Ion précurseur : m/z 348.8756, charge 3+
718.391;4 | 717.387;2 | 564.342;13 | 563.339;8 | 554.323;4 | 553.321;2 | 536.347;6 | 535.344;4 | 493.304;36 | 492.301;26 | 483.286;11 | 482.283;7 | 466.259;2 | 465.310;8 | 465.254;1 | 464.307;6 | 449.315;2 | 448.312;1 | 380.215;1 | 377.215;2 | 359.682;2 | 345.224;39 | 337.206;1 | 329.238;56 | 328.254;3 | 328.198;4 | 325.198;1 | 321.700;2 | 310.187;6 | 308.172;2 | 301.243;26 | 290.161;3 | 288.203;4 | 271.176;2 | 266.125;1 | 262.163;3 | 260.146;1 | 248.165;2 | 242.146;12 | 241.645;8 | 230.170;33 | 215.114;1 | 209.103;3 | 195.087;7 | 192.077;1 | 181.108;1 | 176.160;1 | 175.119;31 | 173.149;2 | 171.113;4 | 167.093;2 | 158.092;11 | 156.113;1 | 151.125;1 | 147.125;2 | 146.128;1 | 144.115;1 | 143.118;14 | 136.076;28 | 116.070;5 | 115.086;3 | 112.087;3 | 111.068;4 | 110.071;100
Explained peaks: 175.119 is y1 +R, 288.203 is y2 +L, 345.224 is y3 +G, 482.283 is y4 +H, 241.645 is y4²⁺, 553.321 is y5 +A, 329.238 is b1 +[TMT6plex]-V, 492.301 is b2 +Y, 563.339 is b3 +A, 158.092 is y1-NH3, 271.176 is y2-NH3, 328.198 is y3-NH3, 465.254 is y4-NH3, 301.243 is a1, 464.307 is a2, 535.344 is a3, 143.118 is internal-GL-CO, 167.093 is internal-HG-CO, 171.113 is internal-GL, 181.108 is internal-AH-CO, 195.087 is internal-HG, 209.103 is internal-AH, 266.125 is internal-AHG, 308.172 is internal-HGL, 110.071 is immonium H, 112.087 is immonium R-NH3, 136.076 is immonium Y, 230.170 is intact tag
Proposed sequence: [TMT6plex]-VYAHGLR
How sure: 99%
Chemical formula: C45[13C]4H78N13[15N]O11; Calculated monoisotopic mass: 1043.6079 Da; Precursor error: -2.8 ppm; Bond coverage: 6 of 6; Protein: Aconitate hydratase, mitochondrial (CTHT_0048840, G0SB45); Residues: 305-311; Species: Chaetomium thermophilum; Measured neutral mass: 1043.605 Da

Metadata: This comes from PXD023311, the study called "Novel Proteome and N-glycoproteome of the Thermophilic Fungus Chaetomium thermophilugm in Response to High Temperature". Source organism: Thermochaetoides thermophila. Recorded for this sample: strain: CGMCC 3.17990; material: mycelium; medium: CCM medium; time: 3 days growth; temperature: 30, 50 and 55 °C mixed in one TMT set; fraction: 6. Proteins were cut into peptides with trypsin. Peptides were fragmented with HCD and the spectra were recorded on Q Exactive Plus.